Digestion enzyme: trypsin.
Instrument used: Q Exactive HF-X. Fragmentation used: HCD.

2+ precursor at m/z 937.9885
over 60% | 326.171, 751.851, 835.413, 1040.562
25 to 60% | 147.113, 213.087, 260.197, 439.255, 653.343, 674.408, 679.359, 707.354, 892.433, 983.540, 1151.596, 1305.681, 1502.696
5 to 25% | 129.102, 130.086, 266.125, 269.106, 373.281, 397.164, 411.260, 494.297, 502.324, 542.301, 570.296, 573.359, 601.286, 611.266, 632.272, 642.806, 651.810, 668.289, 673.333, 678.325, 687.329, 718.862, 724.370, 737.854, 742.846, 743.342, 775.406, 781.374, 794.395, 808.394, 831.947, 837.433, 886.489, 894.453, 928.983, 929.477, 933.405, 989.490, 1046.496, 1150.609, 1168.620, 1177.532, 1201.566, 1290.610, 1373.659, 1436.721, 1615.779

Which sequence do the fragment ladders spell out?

Given a precursor m/z of 937.9885 and a charge of 2+, the neutral mass equals 1873.962 Da.

y ladder as read from the C-terminus, with water plus a proton (19.018) as the base:
y1 147.113: +128.095 = K
y2 260.197: +113.084 = L/I
y3 373.281: +113.084 = L/I
y4 502.324: +129.043 = E
y5 573.359: +71.035 = A
y6 674.408: +101.049 = T
y8 886.489: +212.081 = a gap (could be D + P, in either order)
y9 983.540: +97.051 = P
y10 1040.562: +57.022 = G
y11 1168.620: +128.058 = Q
y12 1305.681: +137.061 = H
y13 1436.721: +131.040 = M
Interval from the last y ion to the full peptide (MH+): 438.25 = a stretch of undetermined residues

b series | from N-terminus | start H+ (1.007):
b2 213.087: +212.080 = a gap (could be D + P, in either order)
b3 326.171: +113.084 = L/I
b4 439.255: +113.084 = L/I
b5 570.296: +131.041 = M
b6 707.354: +137.058 = H
b7 835.413: +128.059 = Q
b8 892.433: +57.020 = G
b9 989.490: +97.057 = P
b11 1201.566: +212.076 = a gap (could be D + P, in either order)
b13 1373.659: +172.093 = a gap (could be A + T, in either order)
b14 1502.696: +129.037 = E
b15 1615.779: +113.083 = L/I
What is left from the last b ion to MH+ less water: 241.18 = a gap (could be K + L/I, in either order)

The steps fix [gap 212.080]LLMHQGP[gap 212.076]TAELLK, where a mass stands for residues that they leave open. L is written for L/I.

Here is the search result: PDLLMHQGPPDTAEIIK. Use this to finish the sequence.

212.080: PD, 212.080 by calculation
212.076: PD, 212.080 by calculation
Whole peptide: calculated 1873.961 Da, measured 1873.962.

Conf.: confident, 99%
Peak annotations: {"y1-H2O": 129.102, "y1-NH3": 130.086, "y1": 147.113, "b2": 213.087, "y2": 260.197, "int. HQ": 266.125, "int. MH": 269.106, "b3": 326.171, "y3": 373.281, "int. MHQ": 397.164, "a4": 411.260, "b4": 439.255, "y4": 502.324, "a5": 542.301, "b5": 570.296, "y5": 573.359, "b11(2+)": 601.286, "int. PPDTAE": 611.266, "b12-H2O(2+)": 642.806, "b12(2+)": 651.810, "y12(2+)": 653.343, "y6": 674.408, "b13-H2O(2+)": 678.325, "a6": 679.359, "b13(2+)": 687.329, "b6": 707.354, "y13(2+)": 718.862, "b14-H2O(2+)": 742.846, "b14-NH3(2+)": 743.342, "b14(2+)": 751.851, "y14(2+)": 775.406, "b15(2+)": 808.394, "y15(2+)": 831.947, "b7": 835.413, "y8": 886.489, "b8": 892.433, "prec-H2O(2+)": 928.983, "prec-NH3(2+)": 929.477, "y9": 983.540, "b9": 989.490, "y10": 1040.562, "y11-H2O": 1150.609, "y11-NH3": 1151.596, "y11": 1168.620, "b11": 1201.566, "y12": 1305.681, "b13": 1373.659, "y13": 1436.721, "b14": 1502.696, "b15": 1615.779}